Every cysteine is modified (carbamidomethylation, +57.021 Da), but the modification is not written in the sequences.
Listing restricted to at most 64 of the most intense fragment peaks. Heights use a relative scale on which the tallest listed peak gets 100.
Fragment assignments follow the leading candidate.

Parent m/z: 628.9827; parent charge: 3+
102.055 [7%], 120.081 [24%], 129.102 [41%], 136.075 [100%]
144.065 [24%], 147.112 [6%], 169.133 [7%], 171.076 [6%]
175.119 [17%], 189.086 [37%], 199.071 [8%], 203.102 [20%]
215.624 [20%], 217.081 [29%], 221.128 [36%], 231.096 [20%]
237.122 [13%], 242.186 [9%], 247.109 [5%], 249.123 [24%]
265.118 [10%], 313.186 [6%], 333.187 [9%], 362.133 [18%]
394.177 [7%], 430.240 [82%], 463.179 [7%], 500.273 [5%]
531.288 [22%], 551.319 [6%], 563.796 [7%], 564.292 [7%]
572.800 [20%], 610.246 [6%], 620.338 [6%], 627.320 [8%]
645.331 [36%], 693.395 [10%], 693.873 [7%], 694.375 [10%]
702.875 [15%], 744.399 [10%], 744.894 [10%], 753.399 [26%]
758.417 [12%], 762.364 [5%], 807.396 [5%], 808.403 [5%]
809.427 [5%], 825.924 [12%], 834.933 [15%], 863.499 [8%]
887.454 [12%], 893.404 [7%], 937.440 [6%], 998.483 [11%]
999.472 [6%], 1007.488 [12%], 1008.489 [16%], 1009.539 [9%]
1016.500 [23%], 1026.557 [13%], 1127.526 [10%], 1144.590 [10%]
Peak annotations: immonium E at 102.055 | immonium F at 120.081 | immonium Y at 136.075 | y1 at 175.119 | a2 at 189.086 | b2-H2O at 199.071 | y4^2 at 215.624 | b2 at 217.081 | internal TF-CO at 221.128 | internal TY-CO at 237.122 | internal LK at 242.186 | internal TY-H2O at 247.109 | internal TF at 249.123 | internal TY at 265.118 | y3 at 333.187 | b3-H2O at 362.133 | y4 at 430.240 | b4-H2O at 463.179 | internal LKEE at 500.273 | y5 at 531.288 | y10-H2O^2 at 563.796 | y10-NH3^2 at 564.292 | y10^2 at 572.800 | b5-H2O at 610.246 | y11-H2O^2 at 620.338 | y6-H2O at 627.320 | y6 at 645.331 | y12-H2O^2 at 693.873 | y12-H2O^2 isotope at 694.375 | y12^2 at 702.875 | y13-H2O^2 at 744.399 | y13-NH3^2 at 744.894 | y13^2 at 753.399 | y7 at 758.417 | y14-H2O^2 at 825.924 | y14^2 at 834.933 | y8 at 887.454 | b8 at 998.483 | y9-NH3 at 999.472 | y9 at 1016.500 | b9 at 1127.526 | y10 at 1144.590
What it could be:
1) DTYTFLKEELNTPASR - confident
Modifications: none | Precursor mass error: -0.1 ppm | Intensity explained: 76% | Bonds covered: 12 of 15 | Measured neutral mass: 1883.926 Da
Likely also present: TEYGLAAGIFSK, 2+, precursor 628.83. Ions: y1 at 147.112 | b2 at 231.096 | y5 at 551.319 | y7 at 693.395 | y9 at 863.499 | y10 at 1026.557

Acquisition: The sample originates from Marchantia polymorpha. Sample details: run type: fraction series; material: thallus with rhizoids; pooled conditions: Tak-1, Tak-2, Mpfer-1, Mpmri-1; extract: strong cation exchange fractionation; fraction: SCX fraction 8. Peptides were generated by digestion with trypsin. How were the spectra acquired? On Q Exactive Plus, using HCD.